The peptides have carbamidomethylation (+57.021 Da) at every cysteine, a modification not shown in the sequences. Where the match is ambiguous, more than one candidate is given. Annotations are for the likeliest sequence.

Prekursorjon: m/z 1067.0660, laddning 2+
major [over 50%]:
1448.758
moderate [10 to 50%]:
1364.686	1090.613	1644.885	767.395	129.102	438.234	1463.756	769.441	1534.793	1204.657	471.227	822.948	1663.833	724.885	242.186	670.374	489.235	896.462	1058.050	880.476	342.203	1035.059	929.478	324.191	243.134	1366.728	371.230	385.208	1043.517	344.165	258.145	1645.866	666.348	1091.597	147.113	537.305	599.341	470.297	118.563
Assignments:
ion	m/z
y1	147.113
y3	438.234
y4	537.305
y5	666.348
y6	767.395
y7	880.476
y9	1090.613
y10	1204.657
y11	1364.686
y12	1463.756
y13	1534.793
y14	1663.833
b2	242.186
b3	371.230
b4	470.297
b5	599.341
b6	670.374
b7	769.441
b8	929.478
b9	1043.517
b12	1366.728
y1-H2O	129.102
y2-NH3	258.145
prec-H2O++	1058.050
Sequence: LKEVEAVCNPIITEVYQK (confidence 0.99)
Calculated mass: 2132.1187 Da
Mass error: -0.6 ppm
Matched intensity: 59%
Bond coverage: 14 of 17
From protein: Uncharacterized protein (AXG93_4324s1140, A0A176VZV9)
Measured neutral mass: 2132.117 Da
Order not shown by the fragments: L1-K2, P10-I11, Y16-Q17

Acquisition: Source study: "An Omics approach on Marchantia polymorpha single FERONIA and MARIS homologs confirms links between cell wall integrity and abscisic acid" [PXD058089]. Source species: Marchantia polymorpha. Recorded for this sample: run type: fraction series; material: thallus with rhizoids; pooled conditions: Tak-1, Tak-2, Mpfer-1, Mpmri-1; extract: strong cation exchange fractionation; fraction: SCX fraction 8. Proteolytic enzyme: trypsin. The measurements used Q Exactive Plus as the mass spectrometer and HCD for fragmentation.